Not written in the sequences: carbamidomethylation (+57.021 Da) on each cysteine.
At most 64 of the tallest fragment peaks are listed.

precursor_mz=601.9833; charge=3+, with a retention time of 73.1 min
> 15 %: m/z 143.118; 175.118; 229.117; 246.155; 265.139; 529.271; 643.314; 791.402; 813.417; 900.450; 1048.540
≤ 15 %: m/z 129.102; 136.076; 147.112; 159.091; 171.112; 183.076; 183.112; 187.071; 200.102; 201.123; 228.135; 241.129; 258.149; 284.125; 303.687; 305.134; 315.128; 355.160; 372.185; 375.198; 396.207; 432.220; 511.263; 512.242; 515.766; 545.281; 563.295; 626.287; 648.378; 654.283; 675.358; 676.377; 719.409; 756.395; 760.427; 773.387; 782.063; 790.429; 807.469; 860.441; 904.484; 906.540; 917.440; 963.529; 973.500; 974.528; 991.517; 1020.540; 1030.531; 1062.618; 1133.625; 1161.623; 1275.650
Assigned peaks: 143.118 is internal-GL-CO | 171.112 is internal-GL | 175.118 is y1 | 183.112 is internal-LS-H2O | 187.071 is internal-GE | 201.123 is internal-LS | 228.135 is internal-LN | 229.117 is internal-LD | 241.129 is b2-NH3 | 246.155 is y2 | 265.139 is y5²⁺ | 284.125 is internal-PGE | 355.160 is internal-PGEA | 372.185 is internal-SGLN | 375.198 is y3 | 396.207 is b7²⁺ | 432.220 is y4 | 511.263 is y5-H2O | 512.242 is y5-NH3 | 515.766 is b10-H2O²⁺ | 529.271 is y5 | 545.281 is b5-H2O | 563.295 is b5 | 626.287 is y6-NH3 | 643.314 is y6 | 648.378 is a6 | 676.377 is b6 | 756.395 is y7 | 773.387 is b7-H2O | 791.402 is b7 | 813.417 is y8 | 900.450 is y9 | 904.484 is b8 | 963.529 is a9 | 973.500 is b9-H2O | 991.517 is b9 | 1020.540 is a10 | 1030.531 is b10-H2O | 1048.540 is b10 | 1133.625 is a11 | 1161.623 is b11
Possible peptides:
1. TRFGTLDLSGLNPGEAR - very high
Mods: none
Molecular formula: C77H126N24O26
Error: +0.3 ppm
Share of listed intensity explained: 83%
Bond coverage: 12 of 16
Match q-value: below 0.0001
Source protein: Pseudouridine synthase (rluB, Q8DSR0)
Position in protein: 206-222
Order taken from the database: T1-T5

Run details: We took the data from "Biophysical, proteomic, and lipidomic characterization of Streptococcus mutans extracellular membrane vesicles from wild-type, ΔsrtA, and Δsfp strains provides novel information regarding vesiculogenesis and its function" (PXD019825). Sample organism: Streptococcus mutans serotype C. Conditions of this sample: material: cytoplasmic membrane; medium: Terleckyj defined medium; genotype: wild type. Enzymatic digestion was performed using trypsin. For these measurements the instrument was Q Exactive HF.